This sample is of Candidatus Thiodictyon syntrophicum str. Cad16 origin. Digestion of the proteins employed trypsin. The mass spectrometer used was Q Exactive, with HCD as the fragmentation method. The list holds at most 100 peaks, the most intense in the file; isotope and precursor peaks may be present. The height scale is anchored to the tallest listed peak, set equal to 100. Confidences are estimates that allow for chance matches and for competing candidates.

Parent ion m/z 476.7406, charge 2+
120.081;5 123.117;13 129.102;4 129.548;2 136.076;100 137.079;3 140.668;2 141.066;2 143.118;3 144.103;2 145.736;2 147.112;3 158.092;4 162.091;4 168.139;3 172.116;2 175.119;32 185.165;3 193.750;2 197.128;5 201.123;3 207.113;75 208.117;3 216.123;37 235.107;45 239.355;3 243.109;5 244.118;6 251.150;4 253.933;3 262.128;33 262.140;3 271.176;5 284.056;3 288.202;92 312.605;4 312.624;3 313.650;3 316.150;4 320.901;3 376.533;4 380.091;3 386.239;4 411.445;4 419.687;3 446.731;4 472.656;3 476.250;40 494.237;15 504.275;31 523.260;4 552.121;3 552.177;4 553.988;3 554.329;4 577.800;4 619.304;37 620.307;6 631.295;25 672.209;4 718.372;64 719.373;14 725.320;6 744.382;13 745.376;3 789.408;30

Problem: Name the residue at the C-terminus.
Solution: Residue: arginine (R).

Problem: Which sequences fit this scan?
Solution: YAVDTDLR, probability 99%

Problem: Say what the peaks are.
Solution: 136.08 imm(Y), 137.08 imm(Y) isotope, 158.09 y1-NH3, 175.12 y1, 207.11 a2, 208.12 a2 isotope, 235.11 b2, 271.18 y2-NH3, 288.20 y2, 316.15 internal-VDT, 504.28 y4, 619.30 y5, 620.31 y5 isotope, 718.37 y6, 719.37 y6 isotope, 789.41 y7